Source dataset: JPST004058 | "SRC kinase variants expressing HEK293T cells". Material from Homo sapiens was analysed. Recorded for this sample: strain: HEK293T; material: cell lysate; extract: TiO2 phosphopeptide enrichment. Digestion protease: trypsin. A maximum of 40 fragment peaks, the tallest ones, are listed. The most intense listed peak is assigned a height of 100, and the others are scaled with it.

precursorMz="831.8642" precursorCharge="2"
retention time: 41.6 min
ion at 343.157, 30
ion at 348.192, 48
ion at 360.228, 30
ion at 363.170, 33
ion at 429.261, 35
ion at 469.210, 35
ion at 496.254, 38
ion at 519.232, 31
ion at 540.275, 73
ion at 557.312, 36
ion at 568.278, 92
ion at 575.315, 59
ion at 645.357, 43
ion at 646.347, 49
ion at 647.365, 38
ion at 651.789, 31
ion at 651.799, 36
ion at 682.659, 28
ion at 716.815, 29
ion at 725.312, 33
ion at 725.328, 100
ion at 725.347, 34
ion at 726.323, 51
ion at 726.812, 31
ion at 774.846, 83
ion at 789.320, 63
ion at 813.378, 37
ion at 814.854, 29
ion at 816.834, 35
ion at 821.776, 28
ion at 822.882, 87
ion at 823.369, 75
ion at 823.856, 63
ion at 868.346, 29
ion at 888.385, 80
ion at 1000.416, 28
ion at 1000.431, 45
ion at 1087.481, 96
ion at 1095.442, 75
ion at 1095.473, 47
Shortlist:
#1 NPEQVDLY[+79.9663]QFMAK: 0.90
PTMs: phosphorylation on Y8
Calculated monoisotopic mass: 1661.7161 Da
Mass error: -1.3 ppm
Intensity explained: 26%
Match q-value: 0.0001
Source protein: Methionine--tRNA ligase, cytoplasmic (MARS1, P56192)
Location: 542-554
Precursor neutral mass: 1661.714 Da
Order not shown by the fragments: E3-Q4, D6-Q9, F10-K13
Peak annotations: 568.278 b5 | 822.882 precursor-H2O++ | 774.846 y12++ | 823.369 precursor-NH3++ | 726.323 y11++ | 1095.473 y8 | 496.254 y4 | 469.210 b4